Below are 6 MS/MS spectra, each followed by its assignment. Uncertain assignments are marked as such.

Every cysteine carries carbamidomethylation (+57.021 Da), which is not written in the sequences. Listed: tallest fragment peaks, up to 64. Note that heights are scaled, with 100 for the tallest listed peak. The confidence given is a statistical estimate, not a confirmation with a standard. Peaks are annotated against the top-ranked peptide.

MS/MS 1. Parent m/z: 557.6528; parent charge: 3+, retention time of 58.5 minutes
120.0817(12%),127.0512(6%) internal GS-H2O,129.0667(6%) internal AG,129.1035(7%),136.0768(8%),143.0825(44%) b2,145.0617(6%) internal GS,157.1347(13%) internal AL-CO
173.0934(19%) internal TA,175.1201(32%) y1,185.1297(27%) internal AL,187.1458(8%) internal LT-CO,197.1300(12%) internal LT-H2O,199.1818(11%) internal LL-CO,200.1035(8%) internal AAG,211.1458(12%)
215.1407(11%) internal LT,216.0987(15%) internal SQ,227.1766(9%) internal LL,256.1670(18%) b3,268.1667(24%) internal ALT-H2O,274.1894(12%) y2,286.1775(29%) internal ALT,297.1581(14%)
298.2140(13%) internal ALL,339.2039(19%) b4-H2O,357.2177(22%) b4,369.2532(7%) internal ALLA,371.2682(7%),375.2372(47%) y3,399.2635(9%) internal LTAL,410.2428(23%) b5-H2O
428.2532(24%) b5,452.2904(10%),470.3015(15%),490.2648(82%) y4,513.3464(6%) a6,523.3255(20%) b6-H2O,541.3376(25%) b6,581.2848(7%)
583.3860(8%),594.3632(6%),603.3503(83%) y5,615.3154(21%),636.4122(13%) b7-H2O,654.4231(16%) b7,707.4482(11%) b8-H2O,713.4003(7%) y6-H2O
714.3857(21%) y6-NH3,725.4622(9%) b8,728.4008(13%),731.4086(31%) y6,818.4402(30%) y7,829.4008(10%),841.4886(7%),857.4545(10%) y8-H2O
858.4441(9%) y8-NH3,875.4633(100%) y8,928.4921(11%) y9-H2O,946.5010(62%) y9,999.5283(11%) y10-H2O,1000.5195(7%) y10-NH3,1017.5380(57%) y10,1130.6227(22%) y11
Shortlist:
* AALTALLAAGSQLDTVR 99%
Mods: none; Molecular formula: C72H127N21O24; Calculated monoisotopic mass: 1669.9363 Da; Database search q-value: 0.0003; Observed mass: 1669.937 Da; Stretches of unproven order: none

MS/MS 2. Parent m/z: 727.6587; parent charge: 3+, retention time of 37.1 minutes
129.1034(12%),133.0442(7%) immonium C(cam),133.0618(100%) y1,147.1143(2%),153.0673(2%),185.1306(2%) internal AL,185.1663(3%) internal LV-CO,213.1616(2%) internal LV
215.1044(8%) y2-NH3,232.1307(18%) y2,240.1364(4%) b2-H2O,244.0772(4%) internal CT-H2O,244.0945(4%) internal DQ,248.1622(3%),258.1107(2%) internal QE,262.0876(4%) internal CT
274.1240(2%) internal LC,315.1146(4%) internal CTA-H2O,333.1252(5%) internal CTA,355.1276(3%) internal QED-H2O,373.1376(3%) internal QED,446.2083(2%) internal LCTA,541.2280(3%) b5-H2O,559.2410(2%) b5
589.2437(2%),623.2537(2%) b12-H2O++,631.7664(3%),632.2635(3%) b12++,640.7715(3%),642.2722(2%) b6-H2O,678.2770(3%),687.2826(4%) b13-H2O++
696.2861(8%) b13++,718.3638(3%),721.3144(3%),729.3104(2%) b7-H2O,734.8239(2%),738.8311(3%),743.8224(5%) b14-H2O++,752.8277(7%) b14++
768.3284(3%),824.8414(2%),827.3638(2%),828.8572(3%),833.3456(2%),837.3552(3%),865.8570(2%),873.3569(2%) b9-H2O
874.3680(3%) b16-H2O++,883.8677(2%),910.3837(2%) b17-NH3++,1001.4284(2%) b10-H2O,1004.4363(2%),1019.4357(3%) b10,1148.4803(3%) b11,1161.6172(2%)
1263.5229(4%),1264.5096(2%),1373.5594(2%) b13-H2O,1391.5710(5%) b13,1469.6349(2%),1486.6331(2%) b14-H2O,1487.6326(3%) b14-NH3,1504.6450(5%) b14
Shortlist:
* EKDGETSGSQEDQLCTALVN 90%
Mods: only the fixed ones; Molecular formula: C86H141N25O39S; Calculated monoisotopic mass: 2179.9539 Da; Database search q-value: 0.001; Observed mass: 2179.954 Da; Stretches of unproven order: E1-E5, T6-Q10, C15-L18

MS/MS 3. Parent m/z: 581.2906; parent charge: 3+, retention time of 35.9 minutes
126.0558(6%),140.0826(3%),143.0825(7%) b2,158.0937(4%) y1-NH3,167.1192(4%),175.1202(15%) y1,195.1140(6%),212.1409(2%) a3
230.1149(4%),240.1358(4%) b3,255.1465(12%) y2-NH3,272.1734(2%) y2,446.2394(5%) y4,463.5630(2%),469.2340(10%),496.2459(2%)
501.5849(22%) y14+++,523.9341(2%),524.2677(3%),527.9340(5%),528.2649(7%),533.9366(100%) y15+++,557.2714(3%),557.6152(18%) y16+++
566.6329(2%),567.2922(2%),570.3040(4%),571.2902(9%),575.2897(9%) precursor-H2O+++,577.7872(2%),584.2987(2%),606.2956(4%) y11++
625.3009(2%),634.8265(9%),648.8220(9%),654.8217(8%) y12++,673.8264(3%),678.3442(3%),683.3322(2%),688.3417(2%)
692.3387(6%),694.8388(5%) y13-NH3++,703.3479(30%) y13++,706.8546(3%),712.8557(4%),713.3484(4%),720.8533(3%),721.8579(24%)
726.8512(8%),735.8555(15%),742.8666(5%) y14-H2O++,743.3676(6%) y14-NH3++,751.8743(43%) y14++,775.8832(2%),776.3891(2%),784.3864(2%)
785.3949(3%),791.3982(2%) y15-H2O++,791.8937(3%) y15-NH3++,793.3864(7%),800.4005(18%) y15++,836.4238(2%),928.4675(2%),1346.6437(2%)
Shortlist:
* AAPPPPPPPPPLESSPR and a calcium ion in place of two protons (+37.947 Da), position not fixed by the fragments 90%
Observed mass: 1740.850 Da

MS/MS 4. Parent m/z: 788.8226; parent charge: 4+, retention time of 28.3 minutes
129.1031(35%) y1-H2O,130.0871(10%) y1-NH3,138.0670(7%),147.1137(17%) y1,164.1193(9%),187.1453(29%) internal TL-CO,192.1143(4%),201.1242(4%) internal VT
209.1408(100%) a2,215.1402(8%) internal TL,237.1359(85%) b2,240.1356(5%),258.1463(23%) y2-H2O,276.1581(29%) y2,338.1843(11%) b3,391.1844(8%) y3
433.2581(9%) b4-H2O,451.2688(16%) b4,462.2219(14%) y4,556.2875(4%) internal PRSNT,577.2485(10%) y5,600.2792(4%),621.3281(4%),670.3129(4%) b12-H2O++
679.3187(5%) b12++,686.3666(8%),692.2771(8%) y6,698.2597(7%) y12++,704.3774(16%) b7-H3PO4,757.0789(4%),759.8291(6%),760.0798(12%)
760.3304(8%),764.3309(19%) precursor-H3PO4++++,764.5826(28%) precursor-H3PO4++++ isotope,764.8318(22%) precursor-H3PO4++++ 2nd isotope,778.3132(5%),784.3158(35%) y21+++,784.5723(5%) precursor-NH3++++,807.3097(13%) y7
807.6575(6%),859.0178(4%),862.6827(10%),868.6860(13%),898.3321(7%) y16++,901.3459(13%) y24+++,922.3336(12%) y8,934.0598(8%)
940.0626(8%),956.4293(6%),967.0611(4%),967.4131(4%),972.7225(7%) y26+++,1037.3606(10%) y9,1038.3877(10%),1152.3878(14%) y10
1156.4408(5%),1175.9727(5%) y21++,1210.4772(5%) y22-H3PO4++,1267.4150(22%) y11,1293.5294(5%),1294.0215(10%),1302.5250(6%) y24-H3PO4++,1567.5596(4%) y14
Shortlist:
* HVTLPSS(ph)PRSNTPMGDKDDDDDDDADEK 90%
Mods: phosphorylation on S7; Molecular formula: C122H191N36O58PS; Calculated monoisotopic mass: 3151.2561 Da; Observed mass: 3151.261 Da; Stretches of unproven order: H1-V2, P5-S7, P8-T12, P13-M14, G15-D16

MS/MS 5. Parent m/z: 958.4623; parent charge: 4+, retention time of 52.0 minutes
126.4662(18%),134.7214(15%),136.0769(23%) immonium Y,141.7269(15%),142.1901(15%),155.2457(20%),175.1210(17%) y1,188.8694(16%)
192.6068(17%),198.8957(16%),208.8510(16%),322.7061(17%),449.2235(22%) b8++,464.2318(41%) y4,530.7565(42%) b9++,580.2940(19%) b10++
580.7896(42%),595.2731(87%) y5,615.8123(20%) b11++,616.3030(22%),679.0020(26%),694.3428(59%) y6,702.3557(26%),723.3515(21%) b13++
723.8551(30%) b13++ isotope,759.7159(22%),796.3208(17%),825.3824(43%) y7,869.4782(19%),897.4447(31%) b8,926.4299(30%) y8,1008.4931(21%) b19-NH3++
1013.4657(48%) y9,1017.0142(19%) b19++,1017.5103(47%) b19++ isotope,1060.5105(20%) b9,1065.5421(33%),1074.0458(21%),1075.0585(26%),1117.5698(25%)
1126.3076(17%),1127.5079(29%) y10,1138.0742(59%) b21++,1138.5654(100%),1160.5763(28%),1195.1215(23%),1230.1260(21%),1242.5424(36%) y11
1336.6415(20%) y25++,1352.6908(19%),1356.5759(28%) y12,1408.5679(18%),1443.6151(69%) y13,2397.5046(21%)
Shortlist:
* HRLNSTGMYVANTKPGGFTIEISNN(deam)NSTMVMTGMR 60%
* HRLNSTGMYVANTKPGGFTIEISN(deam)NNSTMVMTGMR 20%
Localization is not certain.
Observed mass: 3829.820 Da

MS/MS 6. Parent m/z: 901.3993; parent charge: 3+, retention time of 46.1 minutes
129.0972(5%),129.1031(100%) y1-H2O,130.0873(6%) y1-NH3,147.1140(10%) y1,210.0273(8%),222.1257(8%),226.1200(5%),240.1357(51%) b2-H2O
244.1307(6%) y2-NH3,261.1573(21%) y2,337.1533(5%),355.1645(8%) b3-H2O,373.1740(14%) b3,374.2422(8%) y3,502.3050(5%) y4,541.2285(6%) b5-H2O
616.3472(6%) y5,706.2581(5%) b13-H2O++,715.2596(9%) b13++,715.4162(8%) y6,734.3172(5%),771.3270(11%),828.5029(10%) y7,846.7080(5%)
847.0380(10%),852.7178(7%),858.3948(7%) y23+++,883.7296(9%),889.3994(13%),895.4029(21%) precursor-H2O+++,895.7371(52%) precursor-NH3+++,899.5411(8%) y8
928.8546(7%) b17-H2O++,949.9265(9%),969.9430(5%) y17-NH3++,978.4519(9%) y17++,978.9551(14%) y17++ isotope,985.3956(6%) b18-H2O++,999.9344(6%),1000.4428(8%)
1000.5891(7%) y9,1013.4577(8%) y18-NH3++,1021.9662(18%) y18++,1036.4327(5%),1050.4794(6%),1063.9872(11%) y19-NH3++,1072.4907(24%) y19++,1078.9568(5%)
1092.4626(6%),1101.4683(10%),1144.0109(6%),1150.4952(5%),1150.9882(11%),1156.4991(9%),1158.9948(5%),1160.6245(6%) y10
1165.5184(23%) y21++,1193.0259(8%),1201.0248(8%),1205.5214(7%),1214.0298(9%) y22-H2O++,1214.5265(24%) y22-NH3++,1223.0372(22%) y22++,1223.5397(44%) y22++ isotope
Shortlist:
* EKDGETSGSQEDQLCTALVNQLNK + a calcium ion in place of two protons (+37.947 Da) (site open) 90%
Observed mass: 2701.176 Da

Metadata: Digestion protease: trypsin. How were the spectra acquired? On Orbitrap Exploris 480, using HCD.